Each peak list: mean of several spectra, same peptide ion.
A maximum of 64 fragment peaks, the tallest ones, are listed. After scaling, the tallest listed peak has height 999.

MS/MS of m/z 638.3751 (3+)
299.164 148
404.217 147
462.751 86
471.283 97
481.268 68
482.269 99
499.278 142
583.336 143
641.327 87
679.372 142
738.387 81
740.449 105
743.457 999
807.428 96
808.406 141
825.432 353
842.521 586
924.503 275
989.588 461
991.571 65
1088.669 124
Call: LANLSPTQVFVGDVVLLK
Confidence in the match: strong, 90%
Lower-ranked matches: none close
Modifications: none | Formula: C89H149N21O25 | Calculated monoisotopic mass: 1912.1033 Da | Matched intensity: 82% | Bonds covered: 6 of 17 | Order not fixed by the main ion series: L1-N3, L4-S5, P6-Q8, G12-K18
Peaks accounted for: 299.16 b3, 471.28 a5, 481.27 b5-H2O, 499.28 b5, 679.37 b7-H2O, 743.46 y7, 807.43 b8-H2O, 808.41 b8-NH3, 825.43 b8, 842.52 y8, 924.50 b9, 989.59 y9, 1088.67 y10

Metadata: Biological source: Zea mays. Fragmentation | CID.